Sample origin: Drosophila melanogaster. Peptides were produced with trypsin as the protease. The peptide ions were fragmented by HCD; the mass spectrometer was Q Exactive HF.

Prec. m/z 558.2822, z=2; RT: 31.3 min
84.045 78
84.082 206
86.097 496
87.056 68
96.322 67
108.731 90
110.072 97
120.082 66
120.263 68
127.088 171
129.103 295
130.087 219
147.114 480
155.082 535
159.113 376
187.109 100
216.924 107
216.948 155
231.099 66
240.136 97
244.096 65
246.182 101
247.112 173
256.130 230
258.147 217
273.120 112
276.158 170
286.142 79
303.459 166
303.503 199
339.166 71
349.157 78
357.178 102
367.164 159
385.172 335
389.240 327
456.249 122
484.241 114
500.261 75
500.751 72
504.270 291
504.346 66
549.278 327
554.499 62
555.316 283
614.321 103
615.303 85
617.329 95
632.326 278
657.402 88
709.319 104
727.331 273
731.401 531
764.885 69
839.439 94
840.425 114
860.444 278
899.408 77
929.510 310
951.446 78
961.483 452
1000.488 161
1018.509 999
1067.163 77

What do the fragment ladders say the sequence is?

The precursor, m/z 558.2822 with charge state 2+, has neutral mass 1114.550 Da.

From a start of water plus a proton (19.018), the y ions read from the C-terminal end:
y1 147.114: +128.096 = K
y2 276.158: +129.044 = E
y3 389.240: +113.082 = L/I
y4 504.270: +115.030 = D
y5 632.326: +128.056 = Q
y6 731.401: +99.075 = V
y7 860.444: +129.043 = E
y8 961.483: +101.039 = T
y9 1018.509: +57.026 = G
Taking the last y ion from MH+ leaves 97.05 = P

b-ion ladder, read starting at the N-terminus, from a single proton (1.007):
b2 155.082: +154.075 = maybe G + P; order not shown
b3 256.130: +101.048 = T
b4 385.172: +129.042 = E
b5 484.241: +99.069 = V
b7 727.331: +243.090 = maybe D + Q, or E + N, or G + W; order not shown
b8 840.425: +113.094 = L/I
Gap from the last b ion to MH+ - H2O: 257.12 = maybe A + W, or E + K; order not shown

The matched peptide reads PGTEVQDLEK and has a calculated mass of 1114.551 Da. Caveat: nothing in these steps tells L from I.

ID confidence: high, 99%
Identified fragments:
1018.509: y9
155.082: b2
731.401: y6
86.097: imm L/I
147.114: y1
961.483: y8
385.172: b4
389.240: y3
549.278: precursor-H2O²⁺
129.103: y1-H2O
504.270: y4
632.326: y5
860.444: y7
727.331: b7
256.130: b3
130.087: y1-NH3
258.147: y2-H2O
84.082: imm K-NH3
127.088: a2
276.158: y2
1000.488: y9-H2O
367.164: b4-H2O
456.249: a5
484.241: b5
840.425: b8
709.319: b7-H2O
614.321: y5-H2O
357.178: a4
615.303: y5-NH3
84.045: imm E-H2O
951.446: b9-H2O
500.751: y9-H2O²⁺
231.099: int(TE)
244.096: int(QD)